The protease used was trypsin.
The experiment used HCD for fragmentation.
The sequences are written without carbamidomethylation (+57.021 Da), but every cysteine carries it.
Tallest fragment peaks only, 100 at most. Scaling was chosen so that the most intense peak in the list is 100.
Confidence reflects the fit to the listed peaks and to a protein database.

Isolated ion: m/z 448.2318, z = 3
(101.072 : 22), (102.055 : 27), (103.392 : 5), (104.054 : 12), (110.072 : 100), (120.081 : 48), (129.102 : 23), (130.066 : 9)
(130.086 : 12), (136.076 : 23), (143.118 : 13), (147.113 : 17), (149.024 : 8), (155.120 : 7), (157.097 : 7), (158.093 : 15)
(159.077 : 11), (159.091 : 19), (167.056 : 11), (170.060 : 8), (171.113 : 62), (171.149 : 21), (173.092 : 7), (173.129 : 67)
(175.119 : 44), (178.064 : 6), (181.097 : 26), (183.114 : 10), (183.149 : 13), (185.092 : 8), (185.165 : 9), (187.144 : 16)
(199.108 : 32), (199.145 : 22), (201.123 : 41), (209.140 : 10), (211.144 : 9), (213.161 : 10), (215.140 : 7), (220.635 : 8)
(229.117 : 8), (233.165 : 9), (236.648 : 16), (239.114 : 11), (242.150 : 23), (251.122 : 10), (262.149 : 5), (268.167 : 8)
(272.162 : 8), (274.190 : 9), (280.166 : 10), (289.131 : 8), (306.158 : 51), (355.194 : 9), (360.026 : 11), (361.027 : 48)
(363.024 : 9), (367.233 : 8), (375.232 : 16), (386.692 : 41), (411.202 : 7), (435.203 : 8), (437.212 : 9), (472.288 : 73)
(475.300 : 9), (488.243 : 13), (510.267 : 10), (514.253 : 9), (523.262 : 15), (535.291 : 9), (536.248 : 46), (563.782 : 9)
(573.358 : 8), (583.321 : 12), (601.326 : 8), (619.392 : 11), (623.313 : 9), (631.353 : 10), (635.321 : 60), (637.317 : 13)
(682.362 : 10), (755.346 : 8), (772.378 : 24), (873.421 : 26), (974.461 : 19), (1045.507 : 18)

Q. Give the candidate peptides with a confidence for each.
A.
#1 PTVATTHVTEMR | very high, 99%

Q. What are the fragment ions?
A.
y1 175.12
y2 306.16
y3 435.20
y4 536.25
y5 635.32
y6 772.38
y6++ 386.69
y7 873.42
y7++ 437.21
y8 974.46
y9 1045.51
y9++ 523.26
y11++ 623.31
b2 199.11
y1-NH3 158.09
y2-NH3 289.13
y6-NH3 755.35
y9-H2O++ 514.25
y10-H2O++ 563.78
b2-H2O 181.10
b3-H2O 280.17
b10-H2O++ 510.27
a2 171.11
int(AT) 173.09
int(TV-CO) 173.13
int(TV-H2O) 183.11
int(TV) 201.12
int(TH) 239.11
int(TVA) 272.16
imm(E) 102.06
imm(M) 104.05
imm(H) 110.07

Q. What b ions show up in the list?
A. b2.

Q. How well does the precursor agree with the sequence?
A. The expected m/z is 448.2310, making the error +1.8 ppm.

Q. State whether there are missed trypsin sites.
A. No site was missed.

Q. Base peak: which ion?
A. Peak m/z 110.072 -> imm(H): the immonium ion of histidine.